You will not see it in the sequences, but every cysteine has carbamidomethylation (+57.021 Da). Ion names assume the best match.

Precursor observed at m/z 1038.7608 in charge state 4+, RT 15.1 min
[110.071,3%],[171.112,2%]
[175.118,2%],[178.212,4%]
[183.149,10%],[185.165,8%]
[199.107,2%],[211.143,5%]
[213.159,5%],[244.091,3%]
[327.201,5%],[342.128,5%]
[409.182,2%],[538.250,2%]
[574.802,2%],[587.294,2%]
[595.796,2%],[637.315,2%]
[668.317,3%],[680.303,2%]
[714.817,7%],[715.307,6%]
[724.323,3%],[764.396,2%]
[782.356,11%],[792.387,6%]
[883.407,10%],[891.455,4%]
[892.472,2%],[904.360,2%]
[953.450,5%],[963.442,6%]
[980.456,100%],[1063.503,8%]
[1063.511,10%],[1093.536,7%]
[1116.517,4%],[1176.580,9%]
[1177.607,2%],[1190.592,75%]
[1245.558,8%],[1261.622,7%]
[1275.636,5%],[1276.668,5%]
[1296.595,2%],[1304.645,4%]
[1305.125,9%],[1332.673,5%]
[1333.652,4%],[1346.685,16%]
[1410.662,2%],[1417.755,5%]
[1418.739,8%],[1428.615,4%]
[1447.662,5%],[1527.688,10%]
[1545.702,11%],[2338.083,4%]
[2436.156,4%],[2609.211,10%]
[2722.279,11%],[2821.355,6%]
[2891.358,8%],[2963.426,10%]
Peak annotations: y1 +R 175.118 | y5 668.317 | y6 +N 782.356 | y7 +T 883.407 | y8 +P 980.456 | y9 +L 1093.536 | y10 +P 1190.592 | y10²⁺ 595.796 | y11 +A 1261.622 | y12 +A 1332.673 | b2 +LV 213.159 | b3 +N 327.201 | b5 +EM 587.294 | b8 +TQH 953.450 | b9 +Y 1116.517 | b10 +E 1245.558 | b11²⁺ +N 680.303 | b13 +SV 1545.702 | b21 2436.156 | b25²⁺ 1410.662 | b26 +A 2891.358 | y8-NH3 963.442 | y14-NH3²⁺ 764.396 | b12-H2O 1428.615 | b12-H2O²⁺ 714.817 | b12-NH3²⁺ 715.307 | b13-H2O 1527.688 | a2 185.165 | int(VA) 171.112 | int(PL-CO) 183.149 | int(PT) 199.107 | int(PL) 211.143 | int(NE) 244.091 | int(PED) 342.128 | int(HVGD) 409.182 | immonium H 110.071
Plausible peptides:
- LVNEMTQHYENSVPEDLTVHVGDIVAAPLPTNGSWYR [0.99]
Chemical formula: C184H279N49O59S; Calculated monoisotopic mass: 4151.0058 Da; Matched intensity: 69%; Backbone bonds with an ion: 18 of 36; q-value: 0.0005; Measured neutral mass: 4151.014 Da; Residues whose order the peaks leave open: L1-V2, E4-M5, T6-H8, S12-V13, P14-V21, G22-V25, G33-Y36

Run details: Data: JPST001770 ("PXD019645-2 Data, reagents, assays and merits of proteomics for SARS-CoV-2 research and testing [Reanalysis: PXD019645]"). Proteins were digested with trypsin. Mass spectrometer: Orbitrap Fusion Lumos.